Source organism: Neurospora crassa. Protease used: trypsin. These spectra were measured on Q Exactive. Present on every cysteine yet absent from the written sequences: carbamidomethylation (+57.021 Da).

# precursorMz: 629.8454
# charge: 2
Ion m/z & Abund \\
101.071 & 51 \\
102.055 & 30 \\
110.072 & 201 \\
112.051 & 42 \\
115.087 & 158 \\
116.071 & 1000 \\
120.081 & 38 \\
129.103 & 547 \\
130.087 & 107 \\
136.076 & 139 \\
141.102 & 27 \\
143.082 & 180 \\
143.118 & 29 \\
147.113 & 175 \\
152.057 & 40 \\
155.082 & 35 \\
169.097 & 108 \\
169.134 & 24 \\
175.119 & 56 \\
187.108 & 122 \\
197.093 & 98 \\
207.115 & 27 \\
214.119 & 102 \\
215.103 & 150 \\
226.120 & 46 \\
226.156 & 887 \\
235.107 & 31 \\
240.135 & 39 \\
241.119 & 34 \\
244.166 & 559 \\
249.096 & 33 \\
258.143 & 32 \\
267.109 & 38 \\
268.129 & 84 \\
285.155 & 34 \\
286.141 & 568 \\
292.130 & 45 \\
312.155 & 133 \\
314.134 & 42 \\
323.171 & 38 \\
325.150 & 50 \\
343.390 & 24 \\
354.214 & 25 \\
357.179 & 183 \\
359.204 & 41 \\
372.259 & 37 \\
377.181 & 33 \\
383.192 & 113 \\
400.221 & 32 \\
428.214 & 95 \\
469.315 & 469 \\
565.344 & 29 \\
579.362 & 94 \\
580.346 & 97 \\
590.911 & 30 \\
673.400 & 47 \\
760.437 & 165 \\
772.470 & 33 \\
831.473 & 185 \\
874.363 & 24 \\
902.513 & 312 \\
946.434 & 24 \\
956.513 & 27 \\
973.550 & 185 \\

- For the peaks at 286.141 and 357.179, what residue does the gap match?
  It works out to 71.038, which fits alanine (A) (residue mass 71.037).

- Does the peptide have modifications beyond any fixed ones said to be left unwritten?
  Yes - methylation on E3.

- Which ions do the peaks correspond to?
  147.11 y_1 +K, 244.17 y_2 +P, 372.26 y_3 +K, 469.32 y_4 +P, 760.44 y_6 +YQ, 831.47 y_7 +A, 902.51 y_8 +A, 973.55 y_9 +A, 143.08 b_2 +AA, 286.14 b_3 +E[Methyl], 357.18 b_4 +A, 428.21 b_5 +A, 129.10 y_1-H2O, 130.09 y_1-NH3, 226.16 y_2-H2O, 580.35 y_5-NH3, 268.13 b_3-H2O, 115.09 a_2, 258.14 a_3, 400.22 a_5, 187.11 int AE[Methyl]-CO, 197.09 int AE[Methyl]-H2O, 207.12 int AY-CO, 214.12 int AAA, 215.10 int AE[Methyl], 226.12 int QP, 235.11 int AY, 292.13 int YQ, 354.21 int QPK, 377.18 int AAAY, 101.07 immonium Q, 136.08 immonium Y

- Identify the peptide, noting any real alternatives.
  AAE[Methyl]AAAYQPKPK
P(correct): 0.90

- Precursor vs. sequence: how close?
  The expected m/z is 629.8431, making the error +3.6 ppm.

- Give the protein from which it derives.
  Plasma membrane ATPase (pma-1, P07038), residues 25 to 36.